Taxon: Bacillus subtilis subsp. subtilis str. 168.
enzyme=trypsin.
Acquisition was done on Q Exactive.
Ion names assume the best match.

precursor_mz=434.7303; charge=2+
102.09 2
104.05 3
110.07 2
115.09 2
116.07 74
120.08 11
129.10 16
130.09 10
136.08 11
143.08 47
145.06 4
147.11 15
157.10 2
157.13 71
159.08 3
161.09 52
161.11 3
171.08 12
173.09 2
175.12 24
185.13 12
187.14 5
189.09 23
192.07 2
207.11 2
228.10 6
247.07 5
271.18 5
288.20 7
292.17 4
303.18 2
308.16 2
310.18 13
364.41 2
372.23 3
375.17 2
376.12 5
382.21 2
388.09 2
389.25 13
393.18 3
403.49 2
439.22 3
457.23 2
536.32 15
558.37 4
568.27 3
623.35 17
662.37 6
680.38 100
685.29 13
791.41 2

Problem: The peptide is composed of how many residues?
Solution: Residue count: 8.

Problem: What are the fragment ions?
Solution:
y1 +R 175.12
y2 +I 288.20
y3 +T 389.25
y4 +F 536.32
y5 +S 623.35
y6 +G 680.38
b2 +ST 189.09
y2-17 271.18
y3-17 372.23
y5-18^2 303.18
y6-18 662.37
y7-18^2 382.21
b2-18 171.08
b3-18 228.10
a2 161.09
int GS 145.06
int TG 159.08
int TGSF 393.18
Imm-F 120.08

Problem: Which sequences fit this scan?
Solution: STGSFTIR (99%)

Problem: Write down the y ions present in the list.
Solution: y1, y2, y3, y4, y5 and y6.